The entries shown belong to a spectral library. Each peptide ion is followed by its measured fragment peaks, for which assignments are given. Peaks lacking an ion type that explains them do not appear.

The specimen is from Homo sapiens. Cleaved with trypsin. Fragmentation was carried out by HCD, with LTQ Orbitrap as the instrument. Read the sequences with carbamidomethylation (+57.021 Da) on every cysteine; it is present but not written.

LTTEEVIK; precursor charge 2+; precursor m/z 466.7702
129.103=579 "y1-H2O", 130.087=466 "y1-NH3", 147.113=504 "y1"
187.145=1000 "a2", 197.129=235 "b2-H2O", 215.140=539 "b2"
260.198=345 "y2", 718.400=989 "y6", 819.449=809 "y7"
Certainty: very strong